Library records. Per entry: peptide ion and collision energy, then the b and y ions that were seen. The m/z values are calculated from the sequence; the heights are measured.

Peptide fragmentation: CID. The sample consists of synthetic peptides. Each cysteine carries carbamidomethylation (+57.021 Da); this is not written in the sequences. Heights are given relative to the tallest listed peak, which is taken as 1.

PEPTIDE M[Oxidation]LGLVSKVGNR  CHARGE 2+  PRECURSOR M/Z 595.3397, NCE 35
1042.6367/0.06 "y10";
1015.5605/0.06 "b10";
929.5527/0.40 "y9";
901.5176/0.02 "b9";
872.5312/0.16 "y8";
844.4961/0.16 "b8";
759.4471/0.80 "y7";
745.4277/0.11 "b7";
660.3787/1.00 "y6";
617.3327/0.04 "b6";
573.3467/0.33 "y5";
530.3007/0.27 "b5";
521.8220/0.08 "y10^2+";
508.2839/0.10 "b10^2+";
465.2800/0.41 "y9^2+";
451.2624/0.01 "b9^2+";
445.2518/0.47 "y4";
436.7693/0.02 "y8^2+";
431.2323/0.25 "b4";
380.2272/0.04 "y7^2+";
373.2175/0.01 "b7^2+";
346.1833/0.33 "y3";
330.6930/0.02 "y6^2+";
318.1482/0.23 "b3";
289.1619/0.04 "y2";
261.1267/0.22 "b2";
175.1190/0.04 "y1"

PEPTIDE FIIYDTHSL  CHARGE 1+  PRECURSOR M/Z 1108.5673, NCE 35
977.4727/1.00 "b8";
961.4989/0.01 "y8";
890.4407/0.68 "b7";
848.4149/0.24 "y7";
753.3818/0.14 "b6";
735.3308/0.34 "y6";
652.3341/0.05 "b5";
572.2675/0.14 "y5";
537.3071/0.02 "b4";
457.2405/0.16 "y4";
374.2438/0.02 "b3";
356.1928/0.12 "y3"

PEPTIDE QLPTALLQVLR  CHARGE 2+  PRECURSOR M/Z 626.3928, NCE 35
1123.7197/0.01 "y10";
1077.6666/0.04 "b10";
1010.6357/1.00 "y9";
964.5826/0.03 "b9";
913.5829/0.03 "y8";
865.5142/0.02 "b8";
812.5353/0.07 "y7";
741.4981/0.22 "y6";
737.4556/0.04 "b7";
628.4141/0.01 "y5";
562.3635/0.09 "y10^2+";
515.3300/0.29 "y4";
511.2875/0.03 "b5";
505.8215/0.91 "y9^2+";
457.2951/0.01 "y8^2+";
440.2504/0.01 "b4";
387.2714/0.11 "y3";
371.2527/0.01 "y6^2+";
339.2027/0.02 "b3";
314.7107/0.01 "y5^2+";
288.2030/0.10 "y2";
242.1499/0.20 "b2";
175.1190/0.01 "y1"

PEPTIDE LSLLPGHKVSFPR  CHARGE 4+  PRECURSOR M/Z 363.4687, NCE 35
870.4944/0.01 "y7";
846.5196/0.01 "b8";
733.4355/0.01 "y6";
625.8720/0.01 "y11^2+";
605.3406/0.01 "y5";
590.3478/0.01 "b11^2+";
581.3657/0.01 "b6";
569.3300/0.23 "y10^2+";
516.8137/0.01 "b10^2+";
512.7880/1.00 "y9^2+";
506.2722/0.02 "y4";
473.2976/0.01 "b9^2+";
464.2616/0.06 "y8^2+";
446.5945/0.84 "y12^3+";
435.7509/0.03 "y7^2+";
427.2915/0.02 "b4";
423.7634/0.01 "b8^2+";
419.2401/0.01 "y3";
417.5838/0.38 "y11^3+";
393.9010/0.02 "b11^3+";
379.8891/0.13 "y10^3+";
367.2214/0.01 "y6^2+";
344.8782/0.02 "b10^3+";
342.1944/0.38 "y9^3+";
315.8675/0.01 "b9^3+";
314.2074/0.06 "b3";
303.1739/0.01 "y5^2+";
290.8363/0.02 "y7^3+";
272.1717/0.07 "y2";
253.6397/0.01 "y4^2+";
245.1500/0.01 "y6^3+";
210.1237/0.01 "y3^2+";
201.1234/0.21 "b2";
175.1190/0.01 "y1";
136.5895/0.01 "y2^2+"